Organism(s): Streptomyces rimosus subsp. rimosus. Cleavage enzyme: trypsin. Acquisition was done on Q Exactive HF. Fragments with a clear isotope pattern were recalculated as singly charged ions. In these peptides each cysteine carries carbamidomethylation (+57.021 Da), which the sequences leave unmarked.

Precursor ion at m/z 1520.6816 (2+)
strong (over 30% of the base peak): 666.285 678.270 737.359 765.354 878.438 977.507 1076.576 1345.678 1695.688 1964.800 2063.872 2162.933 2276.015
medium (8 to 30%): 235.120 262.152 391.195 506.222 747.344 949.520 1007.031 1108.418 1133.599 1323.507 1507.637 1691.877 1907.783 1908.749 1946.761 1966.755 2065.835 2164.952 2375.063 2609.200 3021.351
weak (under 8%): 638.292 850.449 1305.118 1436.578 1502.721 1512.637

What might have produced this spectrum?
  SQESPHVLVVGPDGMALGSAGSGGGDGDDESR (confident, 99%)

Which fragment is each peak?
262.152: y2+ +SR, 391.195: y3+ +E, 506.222: y4+ +D, 678.270: y6+ +GD, 1108.418: y12+, 1323.507: y15+ +GSA, 1507.637: y17+ +AL, 1695.688: y19+ +GM, 1907.783: y21+ +PD, 1964.800: y22+ +G, 2063.872: y23+ +V, 2162.933: y24+ +V, 2276.015: y25+ +L, 2609.200: y28+ +PHV, 666.285: b6+, 765.354: b7+ +V, 878.438: b8+ +L, 977.507: b9+ +V, 1076.576: b10+ +V, 1133.599: b11+ +G, 1345.678: b13+ +PD, 747.344: b7-H2O+, 638.292: a6+, 737.359: a7+, 850.449: a8+, 235.120: PH internal

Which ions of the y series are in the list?
y2, y3, y4, y6, y12, y15, y17, y19, y21, y22, y23, y24, y25 and y28.

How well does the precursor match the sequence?
The calculated m/z comes out at 1520.6811, for an error of +0.3 ppm.